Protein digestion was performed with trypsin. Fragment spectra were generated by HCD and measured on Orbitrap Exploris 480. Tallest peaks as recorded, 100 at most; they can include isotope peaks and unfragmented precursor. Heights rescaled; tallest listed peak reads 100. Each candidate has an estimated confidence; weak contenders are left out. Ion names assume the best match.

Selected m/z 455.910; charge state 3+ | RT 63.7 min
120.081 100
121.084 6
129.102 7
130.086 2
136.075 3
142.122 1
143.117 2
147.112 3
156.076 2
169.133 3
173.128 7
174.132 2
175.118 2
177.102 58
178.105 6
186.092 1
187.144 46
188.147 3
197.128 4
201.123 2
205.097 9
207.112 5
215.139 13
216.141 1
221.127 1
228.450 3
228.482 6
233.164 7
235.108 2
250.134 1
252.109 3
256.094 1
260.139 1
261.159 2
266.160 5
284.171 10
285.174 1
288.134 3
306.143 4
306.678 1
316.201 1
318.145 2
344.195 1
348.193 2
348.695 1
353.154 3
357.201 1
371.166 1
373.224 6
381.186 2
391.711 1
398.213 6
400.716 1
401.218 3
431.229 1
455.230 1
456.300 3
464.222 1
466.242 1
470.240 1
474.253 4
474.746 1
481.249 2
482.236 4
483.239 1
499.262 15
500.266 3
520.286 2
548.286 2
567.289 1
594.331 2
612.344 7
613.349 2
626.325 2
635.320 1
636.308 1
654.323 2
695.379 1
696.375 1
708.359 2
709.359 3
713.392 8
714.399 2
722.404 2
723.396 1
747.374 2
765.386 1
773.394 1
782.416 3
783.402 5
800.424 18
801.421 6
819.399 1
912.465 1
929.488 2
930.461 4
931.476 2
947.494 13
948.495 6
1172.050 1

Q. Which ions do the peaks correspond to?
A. 120.08 F immonium, 121.08 F immonium 13C, 129.10 y1-H2O, 130.09 y1-NH3, 147.11 y1, 177.10 a2, 178.11 a2 13C, 187.14 internal-TL-CO, 188.15 internal-TL-CO 13C, 197.13 internal-TL-H2O, 205.10 b2, 207.11 internal-FS-CO, 215.14 internal-TL, 216.14 internal-TL 13C, 233.16 internal-LF-CO, 235.11 internal-FS, 250.13 y4 2+, 252.11 internal-NH, 261.16 internal-LF, 266.16 y2-H2O, 284.17 y2, 285.17 y2 13C, 288.13 b3-H2O, 306.14 b3, 306.68 y5 2+, 348.19 y6-H2O 2+, 348.70 y6-H2O 2+ 13C, 353.15 internal-TNH, 357.20 y6 2+, 381.19 y3-NH3, 391.71 y7-H2O 2+, 398.21 y3, 400.72 y7 2+, 401.22 b4-H2O, 466.24 internal-LTNH, 474.25 y8 2+, 481.25 y4-H2O, 482.24 y4-NH3, 483.24 y4-NH3 13C, 499.26 y4, 500.27 y4 13C, 548.29 b5-H2O, 594.33 y5-H2O, 612.34 y5, 613.35 y5 13C, 635.32 b6-H2O, 695.38 y6-H2O, 713.39 y6, 714.40 y6 13C, 782.42 y7-H2O, 783.40 y7-NH3, 800.42 y7, 801.42 y7 13C, 929.49 y8-H2O, 930.46 y8-NH3, 947.49 y8, 948.50 y8 13C

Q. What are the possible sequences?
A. GFTLFSTLTNHK
Match probability: 99%

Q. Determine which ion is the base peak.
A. m/z 120.081, ion F immonium, the immonium ion of phenylalanine.

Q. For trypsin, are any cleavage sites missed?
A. None.

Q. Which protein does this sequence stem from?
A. Zinc finger protein 680 (ZNF680, Q8NEM1), residues 442 to 453.

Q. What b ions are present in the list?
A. b2 and b3.